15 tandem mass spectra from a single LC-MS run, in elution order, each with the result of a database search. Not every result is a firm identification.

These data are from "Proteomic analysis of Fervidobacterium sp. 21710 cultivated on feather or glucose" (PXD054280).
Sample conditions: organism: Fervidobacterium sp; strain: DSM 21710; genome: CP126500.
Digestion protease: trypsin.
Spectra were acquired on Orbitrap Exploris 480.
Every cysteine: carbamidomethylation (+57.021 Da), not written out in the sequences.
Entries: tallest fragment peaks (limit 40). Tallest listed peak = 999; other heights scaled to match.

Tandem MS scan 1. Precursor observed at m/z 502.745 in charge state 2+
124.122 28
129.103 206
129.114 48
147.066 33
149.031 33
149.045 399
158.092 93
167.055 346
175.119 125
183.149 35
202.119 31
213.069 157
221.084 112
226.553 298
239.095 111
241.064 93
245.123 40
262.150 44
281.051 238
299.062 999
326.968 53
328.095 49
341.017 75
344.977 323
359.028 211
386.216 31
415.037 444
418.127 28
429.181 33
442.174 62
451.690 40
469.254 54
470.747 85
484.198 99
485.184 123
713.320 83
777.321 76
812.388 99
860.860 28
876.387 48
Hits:
* KVEDM(ox)PNR [0.80]
Neutral mass: 1003.475 Da
Peak annotations: 175.119 = y1; 386.216 = y3; 777.321 = y6; 876.387 = y7; 158.092 = y1-NH3; 469.254 = y4-CH4SO; 713.320 = y6-CH4SO; 812.388 = y7-CH4SO; 470.747 = precursor-CH4SO++; 129.114 = imm R

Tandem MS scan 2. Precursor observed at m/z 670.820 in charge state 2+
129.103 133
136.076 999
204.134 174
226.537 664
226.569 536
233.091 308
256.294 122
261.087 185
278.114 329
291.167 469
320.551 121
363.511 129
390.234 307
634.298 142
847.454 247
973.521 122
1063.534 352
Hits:
* YNSEEQTVVSGK [0.90]
Neutral mass: 1339.625 Da
Peak annotations: 204.134 = y2; 291.167 = y3; 390.234 = y4; 847.454 = y8; 1063.534 = y10; 278.114 = b2; 129.103 = y1-H2O; 261.087 = b2-NH3; 136.076 = imm Y

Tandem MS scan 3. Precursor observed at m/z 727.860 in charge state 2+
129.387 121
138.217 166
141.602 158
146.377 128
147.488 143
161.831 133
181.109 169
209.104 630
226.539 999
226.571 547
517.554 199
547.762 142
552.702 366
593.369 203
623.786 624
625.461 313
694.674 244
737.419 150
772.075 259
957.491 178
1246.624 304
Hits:
* HATSTPAGDEVELK [0.60]
Neutral mass: 1453.705 Da
Peak annotations: 957.491 = y9; 1246.624 = y12; 209.104 = b2; 181.109 = a2

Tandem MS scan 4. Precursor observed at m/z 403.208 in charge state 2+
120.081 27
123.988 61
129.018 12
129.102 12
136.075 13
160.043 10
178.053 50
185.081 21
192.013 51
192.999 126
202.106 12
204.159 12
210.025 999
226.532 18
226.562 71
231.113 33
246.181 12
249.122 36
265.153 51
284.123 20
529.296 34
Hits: unknown
Neutral mass: 804.401 Da

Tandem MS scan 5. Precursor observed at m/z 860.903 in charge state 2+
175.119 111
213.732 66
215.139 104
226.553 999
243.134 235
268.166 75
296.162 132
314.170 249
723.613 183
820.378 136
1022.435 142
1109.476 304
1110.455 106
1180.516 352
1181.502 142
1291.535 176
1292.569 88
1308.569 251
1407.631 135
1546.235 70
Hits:
* ELAVQASSDTNTN(deam)VDR [0.50]
* ELAVQASSDTN(deam)TNVDR [0.45]
Localization is not certain.
Neutral mass: 1719.791 Da
Peak annotations, taking the likeliest candidate: 175.119 = y1; 820.378 = y7; 1022.435 = y9; 1109.476 = y10; 1180.516 = y11; 1308.569 = y12; 1407.631 = y13; 243.134 = b2; 314.170 = b3; 1291.535 = y12-NH3; 296.162 = b3-H2O; 215.139 = a2

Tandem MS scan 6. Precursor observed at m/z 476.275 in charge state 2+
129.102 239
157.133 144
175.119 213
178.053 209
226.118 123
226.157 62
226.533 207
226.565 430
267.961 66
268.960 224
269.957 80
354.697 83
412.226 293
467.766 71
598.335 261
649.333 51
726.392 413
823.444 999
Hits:
* KPQFYIR [0.98]
Neutral mass: 950.535 Da
Peak annotations: 175.119 = y1; 598.335 = y4; 726.392 = y5; 823.444 = y6; 412.226 = y6++; 226.157 = b2; 226.118 = PQ internal; 649.333 = PQFYI internal

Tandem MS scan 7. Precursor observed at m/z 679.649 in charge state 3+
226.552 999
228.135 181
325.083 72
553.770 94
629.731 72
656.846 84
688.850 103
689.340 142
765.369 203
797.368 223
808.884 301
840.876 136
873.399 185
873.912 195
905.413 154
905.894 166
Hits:
* LNESGCGNVIASERPM(ox)MR [0.45]
* LNESGCGNVIASERPMM(ox)R [0.45]
Localization is not certain.
Neutral mass: 2035.925 Da
Peak annotations, taking the likeliest candidate: 553.770 = y9++; 688.850 = y12++; 797.368 = y14++; 840.876 = y15++; 905.413 = y16++; 228.135 = b2; 656.846 = y12-CH4SO++; 765.369 = y14-CH4SO++; 808.884 = y15-CH4SO++

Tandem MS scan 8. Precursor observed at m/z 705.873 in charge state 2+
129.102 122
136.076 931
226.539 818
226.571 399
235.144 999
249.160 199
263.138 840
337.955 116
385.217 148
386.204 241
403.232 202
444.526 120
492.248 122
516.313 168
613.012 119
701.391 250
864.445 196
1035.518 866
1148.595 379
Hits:
* VYIGNYNALQQK [0.99]
Neutral mass: 1409.731 Da
Peak annotations: 403.232 = y3; 516.313 = y4; 701.391 = y6; 864.445 = y7; 1035.518 = y9; 1148.595 = y10; 263.138 = b2; 129.102 = y1-H2O; 385.217 = y3-H2O; 386.204 = y3-NH3; 235.144 = a2; 136.076 = imm Y

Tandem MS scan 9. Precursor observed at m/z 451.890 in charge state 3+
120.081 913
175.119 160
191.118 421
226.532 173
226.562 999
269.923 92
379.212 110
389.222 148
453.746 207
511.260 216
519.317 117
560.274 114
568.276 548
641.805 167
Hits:
* AFNDEFRDALR [0.85]
* AFNDEFRDAIR [0.10]
I/L variants: identical fragment masses.
Neutral mass: 1352.648 Da
Peak annotations, taking the likeliest candidate: 175.119 = y1; 389.222 = y6++; 453.746 = y7++; 511.260 = y8++; 568.276 = y9++; 641.805 = y10++; 191.118 = a2; 120.081 = imm F

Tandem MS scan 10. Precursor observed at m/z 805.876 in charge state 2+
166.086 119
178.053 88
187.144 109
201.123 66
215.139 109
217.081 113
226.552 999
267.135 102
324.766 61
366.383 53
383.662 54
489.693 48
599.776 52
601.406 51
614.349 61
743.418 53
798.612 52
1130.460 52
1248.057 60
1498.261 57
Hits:
* ITVDGKEDEELDTF [0.85]
Neutral mass: 1609.737 Da
Peak annotations: 166.086 = y1; 267.135 = y2; 215.139 = b2; 614.349 = b6; 187.144 = a2

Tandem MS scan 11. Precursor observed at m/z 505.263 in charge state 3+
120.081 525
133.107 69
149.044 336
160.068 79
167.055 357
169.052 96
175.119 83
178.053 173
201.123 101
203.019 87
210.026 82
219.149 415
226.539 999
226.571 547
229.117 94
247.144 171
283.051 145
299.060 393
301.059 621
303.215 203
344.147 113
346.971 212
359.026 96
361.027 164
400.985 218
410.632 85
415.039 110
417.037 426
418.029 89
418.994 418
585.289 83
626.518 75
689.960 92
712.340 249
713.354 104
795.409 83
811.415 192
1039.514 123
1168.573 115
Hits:
* VFVEDLVMYDKR [0.99]
Neutral mass: 1512.767 Da
Peak annotations: 175.119 = y1; 303.215 = y2; 712.340 = y5; 811.415 = y6; 1039.514 = y8; 1168.573 = y9; 247.144 = b2; 219.149 = a2; 344.147 = VED internal; 120.081 = imm F

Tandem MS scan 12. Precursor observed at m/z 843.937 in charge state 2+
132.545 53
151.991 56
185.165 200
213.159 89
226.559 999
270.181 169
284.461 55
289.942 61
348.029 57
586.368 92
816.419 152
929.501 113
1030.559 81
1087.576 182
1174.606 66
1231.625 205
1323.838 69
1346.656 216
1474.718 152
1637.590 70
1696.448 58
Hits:
* VLGADGSGTLDN(deam)VAAGIR [0.98]
Neutral mass: 1685.859 Da
Peak annotations: 586.368 = y6; 816.419 = y8; 929.501 = y9; 1030.559 = y10; 1087.576 = y11; 1174.606 = y12; 1231.625 = y13; 1346.656 = y14; 1474.718 = y16; 213.159 = b2; 270.181 = b3; 185.165 = a2

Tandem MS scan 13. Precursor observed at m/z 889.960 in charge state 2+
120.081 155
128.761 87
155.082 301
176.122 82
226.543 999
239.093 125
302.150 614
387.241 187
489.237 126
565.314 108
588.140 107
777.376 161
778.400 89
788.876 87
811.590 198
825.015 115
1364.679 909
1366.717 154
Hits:
* GPFIPVEYVPDQYVR [0.90]
Neutral mass: 1777.905 Da
Peak annotations: 565.314 = y4; 777.376 = y6; 1364.679 = y11; 155.082 = b2; 302.150 = b3; 489.237 = PVEY internal; 120.081 = imm F

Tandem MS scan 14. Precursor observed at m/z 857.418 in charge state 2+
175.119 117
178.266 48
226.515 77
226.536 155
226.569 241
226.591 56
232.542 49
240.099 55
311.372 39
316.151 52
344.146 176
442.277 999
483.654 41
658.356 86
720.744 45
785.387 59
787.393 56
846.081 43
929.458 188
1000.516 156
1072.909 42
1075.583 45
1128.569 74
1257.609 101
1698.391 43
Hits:
* DDLIEQAAAETDPAVR [0.99]
Neutral mass: 1712.821 Da
Peak annotations: 175.119 = y1; 442.277 = y4; 658.356 = y6; 787.393 = y7; 929.458 = y9; 1000.516 = y10; 1128.569 = y11; 1257.609 = y12; 344.146 = b3; 316.151 = a3

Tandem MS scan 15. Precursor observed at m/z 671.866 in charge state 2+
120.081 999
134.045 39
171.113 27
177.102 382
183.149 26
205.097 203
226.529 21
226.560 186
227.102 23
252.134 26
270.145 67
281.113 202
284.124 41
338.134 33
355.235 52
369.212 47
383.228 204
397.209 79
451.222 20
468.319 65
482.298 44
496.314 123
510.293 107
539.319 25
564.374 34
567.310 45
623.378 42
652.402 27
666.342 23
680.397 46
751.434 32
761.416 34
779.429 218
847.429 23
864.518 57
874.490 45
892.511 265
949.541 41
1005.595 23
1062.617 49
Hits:
* IPTALPEGLLGFD [0.99]
Neutral mass: 1341.717 Da
Peak annotations: 134.045 = y1; 281.113 = y2; 338.134 = y3; 451.222 = y4; 383.228 = b4; 496.314 = b5; 779.429 = b8; 892.511 = b9; 1005.595 = b10; 1062.617 = b11; 761.416 = b8-H2O; 183.149 = a2; 355.235 = a4; 468.319 = a5; 751.434 = a8; 864.518 = a9; 171.113 = GL internal; 177.102 = GF-CO internal; 205.097 = GF internal; 227.102 = PE internal; 252.134 = PTA-H2O internal; 270.145 = PTA internal; 284.124 = PEG internal; 397.209 = LPEG internal; 510.293 = PEGLL internal; 567.310 = PEGLLG internal; 120.081 = imm F